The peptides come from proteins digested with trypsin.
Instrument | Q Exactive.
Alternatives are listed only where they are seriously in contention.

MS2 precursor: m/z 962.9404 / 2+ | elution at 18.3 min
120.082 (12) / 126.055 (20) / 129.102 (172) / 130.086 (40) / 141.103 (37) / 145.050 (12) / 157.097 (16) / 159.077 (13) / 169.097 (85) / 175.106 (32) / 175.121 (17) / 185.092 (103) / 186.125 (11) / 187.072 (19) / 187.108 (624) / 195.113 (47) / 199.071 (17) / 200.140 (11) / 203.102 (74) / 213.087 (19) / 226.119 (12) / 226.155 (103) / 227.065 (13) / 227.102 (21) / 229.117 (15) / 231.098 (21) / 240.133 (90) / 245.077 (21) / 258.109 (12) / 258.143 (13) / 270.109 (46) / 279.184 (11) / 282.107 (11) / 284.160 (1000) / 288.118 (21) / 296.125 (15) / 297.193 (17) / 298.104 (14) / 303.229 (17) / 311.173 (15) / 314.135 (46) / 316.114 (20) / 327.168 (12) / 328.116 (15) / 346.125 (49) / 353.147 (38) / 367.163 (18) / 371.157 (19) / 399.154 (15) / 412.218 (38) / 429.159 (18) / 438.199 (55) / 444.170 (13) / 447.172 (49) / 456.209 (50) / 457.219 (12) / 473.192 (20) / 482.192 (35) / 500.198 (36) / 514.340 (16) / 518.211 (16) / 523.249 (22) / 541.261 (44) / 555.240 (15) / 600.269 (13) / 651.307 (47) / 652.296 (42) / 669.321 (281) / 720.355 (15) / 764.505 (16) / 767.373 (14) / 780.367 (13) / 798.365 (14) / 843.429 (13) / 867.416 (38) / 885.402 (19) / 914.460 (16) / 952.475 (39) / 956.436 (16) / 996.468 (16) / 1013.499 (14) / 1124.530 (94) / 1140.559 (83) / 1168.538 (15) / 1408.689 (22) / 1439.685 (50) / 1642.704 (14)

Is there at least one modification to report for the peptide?
None.

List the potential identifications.
TTEDAPAASEPKADEQPPA
Match confidence: 99%

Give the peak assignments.
- 159.08: int(AS)
- 169.10: y2-H2O
- 175.11: a2
- 185.09: b2-H2O
- 187.07: int(DA)
- 187.11: y2
- 195.11: int(PP)
- 200.14: int(KA)
- 203.10: b2
- 213.09: int(TE-H2O)
- 226.12: int(QP)
- 226.16: int(PK)
- 227.07: int(ED-H2O)
- 227.10: int(EP)
- 231.10: int(TE)
- 240.13: int(APA)
- 245.08: int(ED)
- 258.11: int(EQ)
- 270.11: int(ASE-H2O)
- 284.16: y3
- 288.12: int(ASE)
- 297.19: int(PKA)
- 298.10: int(EDA-H2O)
- 311.17: int(APAA)
- 314.14: b3-H2O
- 316.11: int(EDA)
- 327.17: int(PAAS)
- 328.12: int(TED-H2O)
- 346.13: int(TED)
- 412.22: y4
- 429.16: b4-H2O
- 444.17: int(ADEQ)
- 447.17: b4
- 456.21: int(PAASE)
- 500.20: b5-H2O
- 518.21: b5
- 523.25: y5-H2O
- 541.26: y5
- 669.32: int(PKADEQ)
- 952.48: y9
- 1168.54: y11

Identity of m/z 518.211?
The ion at m/z 518.211 is b5, corresponding to the first 5 residues (TTEDA), charge 1+.